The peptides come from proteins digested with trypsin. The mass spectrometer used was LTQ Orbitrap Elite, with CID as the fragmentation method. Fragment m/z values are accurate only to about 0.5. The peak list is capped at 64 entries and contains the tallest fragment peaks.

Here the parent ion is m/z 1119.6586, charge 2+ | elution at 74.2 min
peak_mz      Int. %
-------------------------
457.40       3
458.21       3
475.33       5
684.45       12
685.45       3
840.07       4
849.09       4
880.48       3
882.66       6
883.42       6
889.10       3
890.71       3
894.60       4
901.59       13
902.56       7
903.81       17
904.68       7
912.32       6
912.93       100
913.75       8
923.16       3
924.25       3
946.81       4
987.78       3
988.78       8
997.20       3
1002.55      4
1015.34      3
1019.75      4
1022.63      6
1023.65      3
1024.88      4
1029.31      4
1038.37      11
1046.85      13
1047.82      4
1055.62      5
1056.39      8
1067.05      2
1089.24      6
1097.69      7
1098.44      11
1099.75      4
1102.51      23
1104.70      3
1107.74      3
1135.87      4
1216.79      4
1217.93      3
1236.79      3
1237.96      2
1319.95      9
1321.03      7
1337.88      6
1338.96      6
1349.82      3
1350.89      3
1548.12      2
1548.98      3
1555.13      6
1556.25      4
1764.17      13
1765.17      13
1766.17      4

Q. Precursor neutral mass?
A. By the relation M = (m/z − 1.00728) × 2, M is 2237.303 Da.

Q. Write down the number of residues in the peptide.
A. 20 residues in total.

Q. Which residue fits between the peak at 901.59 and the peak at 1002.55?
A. Observed 100.96, residue mass 101.05, matched to threonine (T).

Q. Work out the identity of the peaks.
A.
y4	475.33
y8	901.59
y9 +T	1002.55
y11 +IT	1216.79
y16++	912.93
y18++ +VD	1019.75
b6	684.45
b8 +PL	894.60
b9 +K	1022.63
b10 +I	1135.87
b11 +T	1236.79
b12 +T	1337.88
b14 +PL	1548.12
b16 +TD	1764.17
b19++ +QTV	1046.85
y4-H2O	457.40
y16-H2O++	903.81
b12-H2O	1319.95
a10	1107.74
b6 M+1	685.45
y8 M+1	902.56
b9 M+1	1023.65
y11 M+1	1217.93
b11 M+1	1237.96
b12-H2O M+1	1321.03
b16 M+1	1765.17

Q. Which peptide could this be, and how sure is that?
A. LSVDLRPLKITTPLTDQTVK
Estimated probability: 99%